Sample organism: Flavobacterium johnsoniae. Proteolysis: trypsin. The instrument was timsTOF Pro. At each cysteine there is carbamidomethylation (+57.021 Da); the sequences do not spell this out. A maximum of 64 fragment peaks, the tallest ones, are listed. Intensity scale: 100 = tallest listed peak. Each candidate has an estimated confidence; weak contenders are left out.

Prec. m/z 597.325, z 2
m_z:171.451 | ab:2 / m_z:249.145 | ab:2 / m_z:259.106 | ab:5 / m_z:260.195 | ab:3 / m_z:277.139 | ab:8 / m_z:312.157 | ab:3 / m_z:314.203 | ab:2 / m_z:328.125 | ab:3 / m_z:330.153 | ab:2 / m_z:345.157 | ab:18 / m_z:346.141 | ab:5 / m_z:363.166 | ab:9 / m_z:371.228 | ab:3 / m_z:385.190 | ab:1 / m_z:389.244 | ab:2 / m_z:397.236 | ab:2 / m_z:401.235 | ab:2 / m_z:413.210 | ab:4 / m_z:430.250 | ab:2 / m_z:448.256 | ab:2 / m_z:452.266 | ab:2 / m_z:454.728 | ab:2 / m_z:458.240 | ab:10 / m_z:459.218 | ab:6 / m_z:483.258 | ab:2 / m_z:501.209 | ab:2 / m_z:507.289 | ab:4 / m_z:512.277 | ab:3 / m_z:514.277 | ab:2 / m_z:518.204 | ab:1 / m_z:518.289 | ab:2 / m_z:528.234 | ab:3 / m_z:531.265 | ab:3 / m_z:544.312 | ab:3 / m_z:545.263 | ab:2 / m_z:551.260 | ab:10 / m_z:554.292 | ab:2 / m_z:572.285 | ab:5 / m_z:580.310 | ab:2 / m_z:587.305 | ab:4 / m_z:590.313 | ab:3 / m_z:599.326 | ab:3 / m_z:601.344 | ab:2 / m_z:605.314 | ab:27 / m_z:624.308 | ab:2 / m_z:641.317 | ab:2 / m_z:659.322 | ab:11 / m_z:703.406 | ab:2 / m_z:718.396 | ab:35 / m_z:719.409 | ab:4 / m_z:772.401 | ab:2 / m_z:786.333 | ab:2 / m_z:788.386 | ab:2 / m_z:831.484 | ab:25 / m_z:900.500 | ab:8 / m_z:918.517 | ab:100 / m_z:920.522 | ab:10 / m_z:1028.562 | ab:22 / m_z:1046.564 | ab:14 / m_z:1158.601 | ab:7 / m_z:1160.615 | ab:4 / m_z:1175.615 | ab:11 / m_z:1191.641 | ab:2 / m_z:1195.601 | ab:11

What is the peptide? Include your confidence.
1) FQSIISEEIK	0.99

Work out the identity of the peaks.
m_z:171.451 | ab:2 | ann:unknown / m_z:249.145 | ab:2 | ann:unknown / m_z:259.106 | ab:5 | ann:b2-NH3 / m_z:260.195 | ab:3 | ann:y2 / m_z:277.139 | ab:8 | ann:unknown / m_z:312.157 | ab:3 | ann:unknown / m_z:314.203 | ab:2 | ann:unknown / m_z:328.125 | ab:3 | ann:unknown / m_z:330.153 | ab:2 | ann:unknown / m_z:345.157 | ab:18 | ann:b3-H2O / m_z:346.141 | ab:5 | ann:b3-NH3 / m_z:363.166 | ab:9 | ann:b3 / m_z:371.228 | ab:3 | ann:y3-H2O / m_z:385.190 | ab:1 | ann:unknown / m_z:389.244 | ab:2 | ann:y3 / m_z:397.236 | ab:2 | ann:unknown / m_z:401.235 | ab:2 | ann:unknown / m_z:413.210 | ab:4 | ann:unknown / m_z:430.250 | ab:2 | ann:unknown / m_z:448.256 | ab:2 | ann:unknown / m_z:452.266 | ab:2 | ann:unknown / m_z:454.728 | ab:2 | ann:unknown / m_z:458.240 | ab:10 | ann:b4-H2O / m_z:459.218 | ab:6 | ann:b4-NH3 / m_z:483.258 | ab:2 | ann:unknown / m_z:501.209 | ab:2 | ann:unknown / m_z:507.289 | ab:4 | ann:unknown / m_z:512.277 | ab:3 | ann:unknown / m_z:514.277 | ab:2 | ann:unknown / m_z:518.204 | ab:1 | ann:unknown / m_z:518.289 | ab:2 | ann:y4 / m_z:528.234 | ab:3 | ann:unknown / m_z:531.265 | ab:3 | ann:unknown / m_z:544.312 | ab:3 | ann:unknown / m_z:545.263 | ab:2 | ann:unknown / m_z:551.260 | ab:10 | ann:unknown / m_z:554.292 | ab:2 | ann:unknown / m_z:572.285 | ab:5 | ann:unknown / m_z:580.310 | ab:2 | ann:unknown / m_z:587.305 | ab:4 | ann:y5-H2O / m_z:590.313 | ab:3 | ann:unknown / m_z:599.326 | ab:3 | ann:unknown / m_z:601.344 | ab:2 | ann:unknown / m_z:605.314 | ab:27 | ann:y5 / m_z:624.308 | ab:2 | ann:unknown / m_z:641.317 | ab:2 | ann:unknown / m_z:659.322 | ab:11 | ann:unknown / m_z:703.406 | ab:2 | ann:unknown / m_z:718.396 | ab:35 | ann:y6 / m_z:719.409 | ab:4 | ann:unknown / m_z:772.401 | ab:2 | ann:unknown / m_z:786.333 | ab:2 | ann:unknown / m_z:788.386 | ab:2 | ann:b7-NH3 / m_z:831.484 | ab:25 | ann:y7 / m_z:900.500 | ab:8 | ann:y8-H2O / m_z:918.517 | ab:100 | ann:y8 / m_z:920.522 | ab:10 | ann:unknown / m_z:1028.562 | ab:22 | ann:y9-H2O / m_z:1046.564 | ab:14 | ann:y9 / m_z:1158.601 | ab:7 | ann:unknown / m_z:1160.615 | ab:4 | ann:unknown / m_z:1175.615 | ab:11 | ann:unknown / m_z:1191.641 | ab:2 | ann:unknown / m_z:1195.601 | ab:11 | ann:unknown

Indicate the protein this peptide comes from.
Tryptophan synthase beta chain (trpB, A0A1M5JDA4), residues 206 to 215.